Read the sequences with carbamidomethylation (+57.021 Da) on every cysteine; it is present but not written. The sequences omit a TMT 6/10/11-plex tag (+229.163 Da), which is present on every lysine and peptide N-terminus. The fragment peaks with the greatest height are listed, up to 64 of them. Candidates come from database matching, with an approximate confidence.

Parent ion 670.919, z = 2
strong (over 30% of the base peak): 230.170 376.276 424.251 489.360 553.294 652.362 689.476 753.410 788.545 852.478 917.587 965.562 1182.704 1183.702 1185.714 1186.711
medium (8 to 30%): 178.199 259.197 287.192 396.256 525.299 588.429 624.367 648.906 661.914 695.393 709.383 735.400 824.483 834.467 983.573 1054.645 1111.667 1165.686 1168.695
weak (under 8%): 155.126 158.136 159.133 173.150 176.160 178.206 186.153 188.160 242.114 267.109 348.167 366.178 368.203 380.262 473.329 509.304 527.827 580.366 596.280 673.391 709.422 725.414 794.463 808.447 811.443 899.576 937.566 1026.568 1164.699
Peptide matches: {"GHEVTVLK": "confident, 99%"}
Mods: only the fixed ones
Formula: C55[13C]8H107N13[15N]2O16
Monoisotopic mass: 1339.8229 Da
Backbone bonds with an ion: 7 of 7
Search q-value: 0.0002
Source protein: UDP-glucuronosyltransferase 2A3 (Ugt2a3, Q8BWQ1)
Protein positions: 50-57
Species: Mus musculus
Residues the ladder does not order: none
Fragment assignments: tag ion at 230.170 | a1 at 259.197 | internal HE at 267.109 | b1 at 287.192 | internal HEV-H2O at 348.167 | internal HEV at 366.178 | b5-H2O 2+ at 368.203 | y1 at 376.276 | a2 at 396.256 | b2 at 424.251 | y2 at 489.360 | a3 at 525.299 | y7 2+ at 527.827 | b3 at 553.294 | y3 at 588.429 | a4 at 624.367 | b4 at 652.362 | precursor-H2O 2+ at 661.914 | y4 at 689.476 | a5 at 725.414 | b5-H2O at 735.400 | b5 at 753.410 | y5 at 788.545 | a6 at 824.483 | b6-H2O at 834.467 | b6 at 852.478 | y6-H2O at 899.576 | y6 at 917.587 | a7 at 937.566 | b7 at 965.562 | y7 at 1054.645

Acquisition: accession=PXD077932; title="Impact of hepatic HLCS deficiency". Sample source (organism): Mus musculus. Conditions of this sample: run type: fraction series; material: liver; genotype: Hlcs floxed; time: 24 h fasted; tmt mix: eGFP-injected control and iCre-injected Hlcs liver knockout; fraction: 4. Proteolysis was carried out with trypsin. Data were collected with HCD fragmentation on Orbitrap Fusion Lumos.